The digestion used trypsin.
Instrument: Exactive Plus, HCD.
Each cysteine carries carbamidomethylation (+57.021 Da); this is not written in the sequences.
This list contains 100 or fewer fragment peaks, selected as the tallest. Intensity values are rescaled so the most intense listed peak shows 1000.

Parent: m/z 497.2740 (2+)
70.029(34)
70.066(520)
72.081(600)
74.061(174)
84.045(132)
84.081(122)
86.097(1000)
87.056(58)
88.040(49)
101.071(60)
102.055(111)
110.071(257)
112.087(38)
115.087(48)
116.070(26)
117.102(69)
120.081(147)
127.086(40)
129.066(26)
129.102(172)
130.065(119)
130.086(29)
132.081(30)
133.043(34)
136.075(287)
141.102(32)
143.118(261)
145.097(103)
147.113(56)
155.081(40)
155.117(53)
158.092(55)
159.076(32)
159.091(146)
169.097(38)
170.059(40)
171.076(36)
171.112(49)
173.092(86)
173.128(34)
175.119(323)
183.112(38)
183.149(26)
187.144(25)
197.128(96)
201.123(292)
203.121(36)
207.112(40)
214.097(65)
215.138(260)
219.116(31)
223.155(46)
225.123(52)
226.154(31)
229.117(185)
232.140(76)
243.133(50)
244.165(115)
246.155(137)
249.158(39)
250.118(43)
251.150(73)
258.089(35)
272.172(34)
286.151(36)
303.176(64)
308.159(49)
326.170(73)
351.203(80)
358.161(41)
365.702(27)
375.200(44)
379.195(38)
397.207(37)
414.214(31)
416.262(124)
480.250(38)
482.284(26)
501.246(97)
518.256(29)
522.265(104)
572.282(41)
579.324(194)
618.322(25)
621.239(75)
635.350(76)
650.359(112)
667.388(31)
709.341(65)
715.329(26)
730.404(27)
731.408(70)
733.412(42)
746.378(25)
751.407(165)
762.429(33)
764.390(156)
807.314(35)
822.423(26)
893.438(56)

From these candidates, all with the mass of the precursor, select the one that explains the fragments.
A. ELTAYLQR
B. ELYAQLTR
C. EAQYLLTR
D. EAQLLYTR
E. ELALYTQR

Answer: A

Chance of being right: 99%
What each peak is: 74.061 = T immonium, 84.045 = E-H2O immonium, 86.097 = L/I immonium, 101.071 = Q immonium, 102.055 = a1, 112.087 = R-NH3 immonium, 136.075 = Y immonium, 158.092 = y1-NH3, 175.119 = y1, 215.138 = a2, 225.123 = b2-H2O, 243.133 = b2, 286.151 = y2-NH3, 303.176 = y2, 326.170 = b3-H2O, 397.207 = b4-H2O, 416.262 = y3, 579.324 = y4, 650.359 = y5, 751.407 = y6